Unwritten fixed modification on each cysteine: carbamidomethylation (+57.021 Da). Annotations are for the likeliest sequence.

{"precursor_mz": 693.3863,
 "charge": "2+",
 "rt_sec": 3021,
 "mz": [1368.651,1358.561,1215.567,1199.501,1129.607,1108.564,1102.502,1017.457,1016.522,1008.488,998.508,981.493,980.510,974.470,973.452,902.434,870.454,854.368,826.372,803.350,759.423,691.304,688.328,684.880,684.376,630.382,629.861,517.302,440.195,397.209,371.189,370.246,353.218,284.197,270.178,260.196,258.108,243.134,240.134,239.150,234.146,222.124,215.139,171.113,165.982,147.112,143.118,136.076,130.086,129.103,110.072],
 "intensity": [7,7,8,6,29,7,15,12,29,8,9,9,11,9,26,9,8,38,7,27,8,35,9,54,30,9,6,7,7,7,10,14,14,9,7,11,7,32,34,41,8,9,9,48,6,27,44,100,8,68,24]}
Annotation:
147.112  y1
260.196  y2
630.382  y5
759.423  y6
1016.522  y8
1129.607  y9
370.246  b3
998.508  b8
129.103  y1-18
130.086  y1-17
870.454  y7-17
239.150  b2-18
240.134  b2-17
353.218  b3-17
980.510  b8-18
981.493  b8-17
1108.564  b9-18
684.376  prec-18^2+
371.189  int. LEQ
First choice: QKLEQELEQLK - very strong, 99%
Modifications: none | Monoisotopic mass: 1384.7562 Da | Bonds covered: 7 of 10 | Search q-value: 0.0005 | Protein: Transcription elongation factor GreA (greA, A0AAP7N5K6) | Species: Bacillus amyloliquefaciens | Neutral mass: 1384.758 Da | Residues whose order the peaks leave open: Q1-K2, E4-Q5, L7-E8

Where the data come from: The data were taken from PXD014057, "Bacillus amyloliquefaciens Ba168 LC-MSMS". The sample under study is from Bacillus amyloliquefaciens. Shotgun proteomic profiling of the secreted proteins of the biocontrol strain Bacillus amyloliquefaciens Ba168 to identify antimicrobial proteins active against apple blue mold (Penicillium expansum). A single culture supernatant protein sample was analysed; no comparative groups. Peptides were produced with trypsin as the protease. Measured on Q Exactive.